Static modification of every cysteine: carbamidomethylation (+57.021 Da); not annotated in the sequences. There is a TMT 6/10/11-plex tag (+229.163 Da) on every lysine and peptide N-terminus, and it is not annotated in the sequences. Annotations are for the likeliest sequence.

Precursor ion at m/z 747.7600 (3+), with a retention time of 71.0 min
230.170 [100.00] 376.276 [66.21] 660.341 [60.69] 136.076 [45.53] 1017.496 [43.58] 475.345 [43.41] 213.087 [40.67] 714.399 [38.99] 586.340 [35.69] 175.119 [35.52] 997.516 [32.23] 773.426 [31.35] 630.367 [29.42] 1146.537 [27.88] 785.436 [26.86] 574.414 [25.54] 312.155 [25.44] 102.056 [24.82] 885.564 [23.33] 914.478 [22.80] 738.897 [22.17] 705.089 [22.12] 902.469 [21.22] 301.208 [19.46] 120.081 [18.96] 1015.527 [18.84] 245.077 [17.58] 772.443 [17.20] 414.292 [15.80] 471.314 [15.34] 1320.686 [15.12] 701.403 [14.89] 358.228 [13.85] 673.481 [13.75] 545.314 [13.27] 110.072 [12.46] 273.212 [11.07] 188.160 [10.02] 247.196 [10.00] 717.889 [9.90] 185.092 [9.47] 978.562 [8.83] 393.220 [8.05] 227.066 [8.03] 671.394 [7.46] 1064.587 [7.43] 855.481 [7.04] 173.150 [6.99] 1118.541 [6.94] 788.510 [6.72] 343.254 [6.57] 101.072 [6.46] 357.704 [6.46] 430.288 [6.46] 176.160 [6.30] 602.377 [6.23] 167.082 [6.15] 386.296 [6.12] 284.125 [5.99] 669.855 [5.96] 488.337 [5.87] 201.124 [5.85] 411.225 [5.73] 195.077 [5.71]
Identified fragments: y1 +K 376.276, y2 +V 475.345, y3 +V 574.414, y4 +V 673.481, y5 +D 788.510, y6 +P 885.564, b1 +Q 358.228, b2 +L 471.314, b3 +D 586.340, b4 +Q 714.399, b5 +A 785.436, b6 +E 914.478, b7 +T 1015.527, b7-H2O 997.516, int. PDV 312.155, int. PDVV 411.225, Imm-Q 101.072, Imm-E 102.056, cleaved tag 230.170
Hits:
  QLDQAETVLEPDVVVK (prob. 0.90)
Modified residues: only the fixed ones | Theoretical neutral mass: 2240.2670 Da | Mass error: -3.9 ppm | Explained intensity: 43% | Bonds covered: 13 of 15 | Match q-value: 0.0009 | Protein: Selenoprotein S (Selenos, Q9BCZ4) | Residues: 62-77 | Organism: Mus musculus

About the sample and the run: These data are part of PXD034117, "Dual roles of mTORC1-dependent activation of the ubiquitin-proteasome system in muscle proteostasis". The origin of the sample is Mus musculus. The sample: material: skeletal muscle. Proteins were cut into peptides with trypsin. Mass spectrometer used: Q Exactive HF.